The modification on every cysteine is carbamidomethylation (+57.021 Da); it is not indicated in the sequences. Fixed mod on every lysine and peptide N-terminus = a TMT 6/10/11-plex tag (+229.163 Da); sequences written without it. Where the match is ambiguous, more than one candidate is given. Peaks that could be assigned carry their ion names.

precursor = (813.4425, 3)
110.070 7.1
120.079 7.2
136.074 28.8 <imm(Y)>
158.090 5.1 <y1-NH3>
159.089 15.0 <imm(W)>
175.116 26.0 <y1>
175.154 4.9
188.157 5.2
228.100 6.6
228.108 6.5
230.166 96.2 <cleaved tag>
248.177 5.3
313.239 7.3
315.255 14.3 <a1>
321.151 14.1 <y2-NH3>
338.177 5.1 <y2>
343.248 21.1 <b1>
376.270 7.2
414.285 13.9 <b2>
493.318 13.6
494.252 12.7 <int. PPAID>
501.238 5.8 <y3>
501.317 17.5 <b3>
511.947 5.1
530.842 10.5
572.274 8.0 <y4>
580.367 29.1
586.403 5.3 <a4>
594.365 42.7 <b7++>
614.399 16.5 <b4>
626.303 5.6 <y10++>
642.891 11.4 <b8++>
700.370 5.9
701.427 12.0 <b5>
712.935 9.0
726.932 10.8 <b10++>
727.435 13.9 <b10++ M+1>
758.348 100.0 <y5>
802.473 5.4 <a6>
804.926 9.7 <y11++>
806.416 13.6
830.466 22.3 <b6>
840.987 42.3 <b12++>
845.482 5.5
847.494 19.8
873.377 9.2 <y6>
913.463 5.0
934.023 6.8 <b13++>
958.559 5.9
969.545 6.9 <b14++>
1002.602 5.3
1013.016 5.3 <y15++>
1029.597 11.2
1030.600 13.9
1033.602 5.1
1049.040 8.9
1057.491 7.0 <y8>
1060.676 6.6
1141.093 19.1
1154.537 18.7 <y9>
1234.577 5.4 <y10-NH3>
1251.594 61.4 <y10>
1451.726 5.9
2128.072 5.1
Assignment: LASLSEKPPAIDWAYYR
Confidence: 99%
Elemental formula: C109[13C]8H178N24[15N]2O30 | Calculated mass: 2437.3411 Da | Matched intensity: 73% | Bonds covered: 16 of 16 | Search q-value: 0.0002 | From protein: ATP synthase peripheral stalk subunit d, mitochondrial (Atp5pd, Q9DCX2) | Species: Mus musculus | Observed mass: 2437.306 Da

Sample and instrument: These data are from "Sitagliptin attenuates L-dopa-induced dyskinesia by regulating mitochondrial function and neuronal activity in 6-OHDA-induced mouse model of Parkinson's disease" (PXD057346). The specimen is from Mus musculus. The sample: run type: fraction series; material: striatum; mixed conditions: vehicle + L-dopa and sitagliptin + L-dopa; fraction: fraction 11. Digestion of the proteins employed trypsin. Data were collected with HCD fragmentation on Orbitrap Exploris 240.